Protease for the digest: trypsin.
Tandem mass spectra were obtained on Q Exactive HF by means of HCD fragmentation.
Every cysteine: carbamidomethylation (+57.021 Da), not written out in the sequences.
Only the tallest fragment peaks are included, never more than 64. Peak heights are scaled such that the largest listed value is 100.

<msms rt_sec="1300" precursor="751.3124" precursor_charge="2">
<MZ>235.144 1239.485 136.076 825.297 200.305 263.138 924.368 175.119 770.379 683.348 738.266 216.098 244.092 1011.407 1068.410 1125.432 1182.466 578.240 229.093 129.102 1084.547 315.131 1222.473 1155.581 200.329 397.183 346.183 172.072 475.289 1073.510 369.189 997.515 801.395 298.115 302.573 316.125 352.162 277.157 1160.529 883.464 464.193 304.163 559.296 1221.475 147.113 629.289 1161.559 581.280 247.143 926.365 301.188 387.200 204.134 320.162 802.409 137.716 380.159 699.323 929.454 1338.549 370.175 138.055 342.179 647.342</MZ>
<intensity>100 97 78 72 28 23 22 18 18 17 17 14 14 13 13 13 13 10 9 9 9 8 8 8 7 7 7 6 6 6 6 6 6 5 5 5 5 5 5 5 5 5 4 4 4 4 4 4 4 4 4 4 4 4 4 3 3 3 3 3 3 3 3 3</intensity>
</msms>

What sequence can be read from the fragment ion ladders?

The precursor at m/z 751.3124 with charge 2+ has a neutral mass of 1500.610 Da.

Beginning at water plus a proton (19.018), read the y ions from the C-terminus:
y1 175.119: +156.101 = R
y2 304.163: +129.044 = E
y3 464.193: +160.030 = C(+57.02)
y4 578.240: +114.047 = N
y5 738.266: +160.026 = C(+57.02)
y6 825.297: +87.031 = S
y7 924.368: +99.071 = V
y8 1011.407: +87.039 = S
y9 1068.410: +57.003 = G
y10 1125.432: +57.022 = G
y11 1182.466: +57.034 = G
y12 1239.485: +57.019 = G
y13 1338.549: +99.064 = V
From: last y ion; to: whole peptide (MH+); difference: 163.07 = Y

The b ladder begins at 1.007 (a proton) and is read from the N-terminus:
b2 263.138: +262.131 = perhaps V + Y (order unknown)
b3 320.162: +57.024 = G

Result: YVGGGGSVSCNCER, 1500.609 Da (calculated).

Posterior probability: 99%
Explained peaks: a(2) 235.144, y(12) 1239.485, Imm-Y 136.076, y(6) 825.297, b(2) 263.138, y(7) 924.368, y(1) 175.119, y(5) 738.266, y(8) 1011.407, y(9) 1068.410, y(10) 1125.432, y(11) 1182.466, y(4) 578.240, int(GGGG) 229.093, y(12)-NH3 1222.473, int(GGG) 172.072, y(3) 464.193, y(2) 304.163, y(12)-H2O 1221.475, b(3) 320.162, y(13) 1338.549